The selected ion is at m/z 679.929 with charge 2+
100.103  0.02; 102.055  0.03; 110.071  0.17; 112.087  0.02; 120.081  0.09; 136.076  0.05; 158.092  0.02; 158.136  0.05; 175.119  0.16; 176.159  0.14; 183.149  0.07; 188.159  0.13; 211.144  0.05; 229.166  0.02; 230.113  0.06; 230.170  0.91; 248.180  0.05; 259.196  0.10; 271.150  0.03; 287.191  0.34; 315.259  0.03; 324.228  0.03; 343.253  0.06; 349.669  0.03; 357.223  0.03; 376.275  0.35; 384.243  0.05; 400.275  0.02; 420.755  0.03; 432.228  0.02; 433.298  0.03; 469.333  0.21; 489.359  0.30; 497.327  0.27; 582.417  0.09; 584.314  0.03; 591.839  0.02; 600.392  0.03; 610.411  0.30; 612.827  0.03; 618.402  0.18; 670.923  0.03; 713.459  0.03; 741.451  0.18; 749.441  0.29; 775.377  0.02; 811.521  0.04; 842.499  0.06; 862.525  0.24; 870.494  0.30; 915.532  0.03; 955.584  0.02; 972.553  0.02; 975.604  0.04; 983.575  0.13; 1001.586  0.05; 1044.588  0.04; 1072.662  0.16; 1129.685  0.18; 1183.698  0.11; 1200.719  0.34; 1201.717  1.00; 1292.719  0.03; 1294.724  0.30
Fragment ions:
  230.170 intact tag
  376.275 y1
  287.191 b1
  610.411 b4
  870.494 b6
  489.359 y2
  749.441 y4
  497.327 b3
  862.525 y5
  469.333 a3
  618.402 y3
  741.451 b5
  1072.662 y7
  983.575 b7
  259.196 a1
  582.417 a4
  183.149 int. PI-CO
  842.499 a6
  211.144 int. PI
  384.243 b2
  975.604 y6
  713.459 a5
  324.228 int. PIL
  600.392 y3-H2O
  670.923 precursor-H2O++
  584.314 int. PILME
  102.055 imm(E)
  955.584 a7
Proposed sequence: [TMT6plex]-GPILMELK[TMT6plex]
Posterior probability: 0.99
Mods: a TMT 6/10/11-plex tag on the N-terminus and a TMT 6/10/11-plex tag on K8; Chemical formula: C57[13C]8H113N11[15N]2O15S; Share of listed intensity explained: 58%; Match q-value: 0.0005; Source protein: Pyruvate dehydrogenase E1 component subunit alpha (NEMVEDRAFT_v1g233533, A7SRY1); Protein's organism: Nematostella vectensis

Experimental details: The origin of the sample is Nematostella vectensis. Sample conditions: material: decellularized mesoglea (extracellular matrix). Proteolysis: trypsin. Spectra were acquired on Q Exactive.